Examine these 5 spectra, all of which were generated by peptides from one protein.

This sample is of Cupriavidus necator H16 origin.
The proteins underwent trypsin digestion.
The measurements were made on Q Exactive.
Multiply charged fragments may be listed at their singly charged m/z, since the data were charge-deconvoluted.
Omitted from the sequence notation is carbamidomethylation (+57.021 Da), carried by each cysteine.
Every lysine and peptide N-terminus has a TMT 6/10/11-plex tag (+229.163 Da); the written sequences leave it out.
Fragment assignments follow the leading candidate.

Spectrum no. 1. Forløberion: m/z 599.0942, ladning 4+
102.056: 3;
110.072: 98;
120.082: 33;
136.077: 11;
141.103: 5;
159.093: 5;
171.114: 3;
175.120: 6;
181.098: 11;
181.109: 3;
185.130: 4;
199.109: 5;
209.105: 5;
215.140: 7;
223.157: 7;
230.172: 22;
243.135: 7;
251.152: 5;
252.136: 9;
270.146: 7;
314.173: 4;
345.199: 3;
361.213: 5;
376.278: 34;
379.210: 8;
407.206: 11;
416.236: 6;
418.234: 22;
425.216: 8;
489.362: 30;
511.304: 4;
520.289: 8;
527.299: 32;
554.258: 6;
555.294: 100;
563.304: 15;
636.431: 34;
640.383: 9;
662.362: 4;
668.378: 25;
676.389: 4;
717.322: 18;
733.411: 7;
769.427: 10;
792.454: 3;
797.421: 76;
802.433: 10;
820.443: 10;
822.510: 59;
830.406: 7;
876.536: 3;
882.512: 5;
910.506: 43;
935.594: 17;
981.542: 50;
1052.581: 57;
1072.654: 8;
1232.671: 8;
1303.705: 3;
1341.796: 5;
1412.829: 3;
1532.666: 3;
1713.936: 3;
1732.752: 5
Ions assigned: y1 +K at 376.278; y2 +L at 489.362; y3 +F at 636.431; y4 +W at 822.510; y5 +I at 935.594; y6 +H at 1072.654; y9 +PTA at 1341.796; y10 +A at 1412.829; b1 +M at 361.213; b2 +G at 418.234; b3 +H at 555.294; b4 +I at 668.378; b5 +E at 797.421; b6 +L at 910.506; b7 +A at 981.542; b8 +A at 1052.581; b10-H2O at 1232.671; b11-H2O at 1303.705; a3 at 527.299; a4 at 640.383; a5 at 769.427; a6 at 882.512; internal PT-CO at 171.114; internal PT-H2O at 181.098; internal AH-CO at 181.109; internal LA at 185.130; internal PT at 199.109; internal AH at 209.105; internal IE-CO at 215.140; internal HI-CO at 223.157; internal IE at 243.135; internal HI at 251.152; internal APT-H2O at 252.136; internal APT at 270.146; internal ELA at 314.173; internal PTAH at 407.206; internal PTAHI at 520.289; Imm-E at 102.056; Imm-H at 110.072; Imm-F at 120.082; Imm-W at 159.093; whole tag at 230.172
What it could be:
#1 MGHIELAAPTAHIWFLK | very high, 99%

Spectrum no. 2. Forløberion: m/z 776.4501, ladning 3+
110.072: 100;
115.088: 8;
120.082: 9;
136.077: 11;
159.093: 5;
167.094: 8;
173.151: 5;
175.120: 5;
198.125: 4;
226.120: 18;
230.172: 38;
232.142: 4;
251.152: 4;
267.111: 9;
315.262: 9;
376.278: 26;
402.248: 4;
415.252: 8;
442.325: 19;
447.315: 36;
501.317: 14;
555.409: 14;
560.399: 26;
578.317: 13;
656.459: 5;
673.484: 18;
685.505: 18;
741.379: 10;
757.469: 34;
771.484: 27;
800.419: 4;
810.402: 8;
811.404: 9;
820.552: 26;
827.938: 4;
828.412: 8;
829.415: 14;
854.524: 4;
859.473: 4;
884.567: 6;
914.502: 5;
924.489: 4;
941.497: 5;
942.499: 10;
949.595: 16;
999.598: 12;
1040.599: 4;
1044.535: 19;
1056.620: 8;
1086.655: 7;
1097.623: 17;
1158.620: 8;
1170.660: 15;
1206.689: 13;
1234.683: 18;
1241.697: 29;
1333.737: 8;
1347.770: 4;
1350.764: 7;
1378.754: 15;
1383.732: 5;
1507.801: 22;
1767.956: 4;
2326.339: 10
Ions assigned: y1 +K at 376.278; y2 +A at 447.315; y3 +I at 560.399; y4 +L at 673.484; y5 +F at 820.552; y6 +E at 949.595; y7 +H at 1086.655; b2 +LV at 442.325; b3 +I at 555.409; b4 +T at 656.459; b5 +D at 771.484; b6 +L at 884.567; b7 +D at 999.598; b8 +G at 1056.620; b9 +N at 1170.660; b10 +A at 1241.697; b11 +H at 1378.754; b12 +E at 1507.801; b13++ +F at 827.938; b14 +L at 1767.956; a1 at 315.262; a11 at 1350.764; internal HE at 267.111; Imm-H at 110.072; Imm-F at 120.082; whole tag at 230.172
What it could be:
#1 LVITDLDGNAHEFLIAK | very high, 99%

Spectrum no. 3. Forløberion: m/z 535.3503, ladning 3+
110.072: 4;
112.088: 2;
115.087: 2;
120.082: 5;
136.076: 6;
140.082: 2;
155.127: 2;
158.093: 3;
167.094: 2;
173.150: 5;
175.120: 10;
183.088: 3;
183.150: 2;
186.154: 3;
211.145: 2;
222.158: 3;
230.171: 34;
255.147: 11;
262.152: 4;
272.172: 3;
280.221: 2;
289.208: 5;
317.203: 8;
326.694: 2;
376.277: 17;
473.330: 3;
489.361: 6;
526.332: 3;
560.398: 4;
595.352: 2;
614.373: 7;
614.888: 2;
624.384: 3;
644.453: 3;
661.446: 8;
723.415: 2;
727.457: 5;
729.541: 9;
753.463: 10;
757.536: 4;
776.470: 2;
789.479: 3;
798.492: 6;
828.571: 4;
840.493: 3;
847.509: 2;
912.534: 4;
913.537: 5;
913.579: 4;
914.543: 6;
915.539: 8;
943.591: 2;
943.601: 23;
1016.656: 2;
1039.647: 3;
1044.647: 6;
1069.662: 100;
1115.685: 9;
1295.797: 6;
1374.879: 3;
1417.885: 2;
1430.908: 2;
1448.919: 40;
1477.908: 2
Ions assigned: y1 +K at 376.277; y2 +L at 489.361; y3 +A at 560.398; y4 +T at 661.446; y5 +D at 776.470; y6 +A at 847.509; b2 +KG at 644.453; b3 +L at 757.536; b4 +A at 828.571; b5 +D at 943.601; b6 +T at 1044.647; b7 +A at 1115.685; b8++ +L at 614.888; a3 at 729.541; a6 at 1016.656; whole tag at 230.171
What it could be:
#1 KGLADTALK | very high, 99%

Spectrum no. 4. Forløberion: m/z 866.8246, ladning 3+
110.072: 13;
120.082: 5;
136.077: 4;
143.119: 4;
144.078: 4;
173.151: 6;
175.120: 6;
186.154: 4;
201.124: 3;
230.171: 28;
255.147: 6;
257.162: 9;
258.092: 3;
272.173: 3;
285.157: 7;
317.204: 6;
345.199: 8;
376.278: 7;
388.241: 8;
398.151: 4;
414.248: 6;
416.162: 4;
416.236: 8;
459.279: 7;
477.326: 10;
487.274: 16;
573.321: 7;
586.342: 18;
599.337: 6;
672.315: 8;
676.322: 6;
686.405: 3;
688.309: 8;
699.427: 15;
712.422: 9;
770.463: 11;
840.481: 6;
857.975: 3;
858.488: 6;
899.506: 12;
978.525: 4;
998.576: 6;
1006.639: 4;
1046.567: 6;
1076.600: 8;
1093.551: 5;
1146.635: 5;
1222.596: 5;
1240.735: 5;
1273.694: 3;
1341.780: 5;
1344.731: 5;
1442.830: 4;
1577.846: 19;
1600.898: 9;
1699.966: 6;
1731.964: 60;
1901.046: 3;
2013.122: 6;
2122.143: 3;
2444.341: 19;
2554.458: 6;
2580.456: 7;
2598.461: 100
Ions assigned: y1 +K at 376.278; y2 +T at 477.326; y5 +GKD at 1006.639; y7 +SF at 1240.735; y8 +T at 1341.780; y9 +T at 1442.830; y11 +TG at 1600.898; y12 +V at 1699.966; y15 +LAE at 2013.122; b1 +D at 345.199; b2 +A at 416.236; b3 +A at 487.274; b4 +V at 586.342; b5 +L at 699.427; b6 +A at 770.463; b7 +E at 899.506; b8 +V at 998.576; b17 at 2122.143; a1 at 317.204; a2 at 388.241; a3 at 459.279; precursor at 2598.461; Imm-F at 120.082; whole tag at 230.171
What it could be:
#1 DAAVLAEVTGTTSFGKDTK | very high, 99%

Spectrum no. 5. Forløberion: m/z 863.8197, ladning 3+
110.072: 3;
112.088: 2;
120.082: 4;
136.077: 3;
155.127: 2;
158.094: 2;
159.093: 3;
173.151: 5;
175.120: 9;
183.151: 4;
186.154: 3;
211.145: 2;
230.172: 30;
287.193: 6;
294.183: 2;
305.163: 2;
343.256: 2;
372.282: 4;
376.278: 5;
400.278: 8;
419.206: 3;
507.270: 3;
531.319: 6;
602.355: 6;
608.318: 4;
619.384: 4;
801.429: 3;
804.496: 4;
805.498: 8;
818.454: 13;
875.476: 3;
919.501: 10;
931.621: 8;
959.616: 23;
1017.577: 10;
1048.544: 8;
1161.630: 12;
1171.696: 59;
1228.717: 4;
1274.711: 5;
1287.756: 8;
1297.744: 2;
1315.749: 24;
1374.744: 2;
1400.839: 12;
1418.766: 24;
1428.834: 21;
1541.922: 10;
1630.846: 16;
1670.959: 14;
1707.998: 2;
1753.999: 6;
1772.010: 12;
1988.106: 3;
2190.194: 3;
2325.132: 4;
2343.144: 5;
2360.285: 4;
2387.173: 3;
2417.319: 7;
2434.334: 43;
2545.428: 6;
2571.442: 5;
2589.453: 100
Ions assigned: y1 +R at 175.120; y4 +ANF at 507.270; y5 +T at 608.318; y7 +PI at 818.454; y8 +T at 919.501; y9 +E at 1048.544; y10 +I at 1161.630; y11 +I at 1274.711; y13 +GS at 1418.766; y15 +PD at 1630.846; y16 +K at 1988.106; y18 +MA at 2190.194; b1 +G at 287.193; b2 +L at 400.278; b3 +M at 531.319; b4 +A at 602.355; b5 +K at 959.616; b7 +PD at 1171.696; b8 +G at 1228.717; b9 +S at 1315.749; b10 +I at 1428.834; b11 +I at 1541.922; b12 +E at 1670.959; b13 +T at 1772.010; y1-NH3 at 158.094; y2-NH3 at 305.163; y3-NH3 at 419.206; y7-NH3 at 801.429; b9-H2O at 1297.744; b13-H2O at 1753.999; a2 at 372.282; a5 at 931.621; a9 at 1287.756; a10 at 1400.839; precursor at 2589.453; internal PI-CO at 183.151; internal PI at 211.145; Imm-R-NH3 at 112.088; Imm-F at 120.082; whole tag at 230.172
What it could be:
#1 GLMAKPDGSIIETPITANFR | very high, 99%

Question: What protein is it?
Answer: DNA-directed RNA polymerase subunit beta' (rpoC, Q0K607).

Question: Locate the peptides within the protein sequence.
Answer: MGHIELAAPTAHIWFLK (102-118), GLMAKPDGSIIETPITANFR (751-770), KGLADTALK (787-795), DAAVLAEVTGTTSFGKDTK (1159-1177), LVITDLDGNAHEFLIAK (1182-1198).

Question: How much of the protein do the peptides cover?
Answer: Coverage: 82 of 1415 residues, 6%.